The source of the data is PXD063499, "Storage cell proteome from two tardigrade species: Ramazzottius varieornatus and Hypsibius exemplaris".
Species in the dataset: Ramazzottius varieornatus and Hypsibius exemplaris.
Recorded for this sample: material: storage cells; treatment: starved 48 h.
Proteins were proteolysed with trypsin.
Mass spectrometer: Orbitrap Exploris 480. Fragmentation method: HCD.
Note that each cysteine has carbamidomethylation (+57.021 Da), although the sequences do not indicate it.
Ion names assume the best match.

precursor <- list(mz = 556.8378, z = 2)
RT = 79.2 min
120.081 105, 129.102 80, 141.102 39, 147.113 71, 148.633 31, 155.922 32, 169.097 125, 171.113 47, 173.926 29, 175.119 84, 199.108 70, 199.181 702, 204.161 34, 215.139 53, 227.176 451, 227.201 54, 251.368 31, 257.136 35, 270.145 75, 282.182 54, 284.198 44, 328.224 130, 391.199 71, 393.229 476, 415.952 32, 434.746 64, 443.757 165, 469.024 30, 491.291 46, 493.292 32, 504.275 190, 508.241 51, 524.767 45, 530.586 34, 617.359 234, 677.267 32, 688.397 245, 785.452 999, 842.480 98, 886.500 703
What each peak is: 175.119 -> y1 +R; 391.199 -> y3 +SE; 504.275 -> y4 +L; 617.359 -> y5 +I; 688.397 -> y6 +A; 785.452 -> y7 +P; 393.229 -> y7(2+); 886.500 -> y8 +T; 443.757 -> y8(2+); 227.176 -> b2 +LI; 328.224 -> b3 +T; 434.746 -> y8-H2O(2+); 491.291 -> y9-H2O(2+); 199.181 -> a2; 141.102 -> int PA-CO; 169.097 -> int PA; 171.113 -> int TP-CO; 199.108 -> int TP; 215.139 -> int IT; 270.145 -> int TPA; 282.182 -> int PAI
Best candidate: LITPAILSER 99%
PTMs: none
Formula: C50H89N13O15
Calculated mass: 1111.6601 Da
Explained intensity: 85%
Cleavages seen: 7 of 9
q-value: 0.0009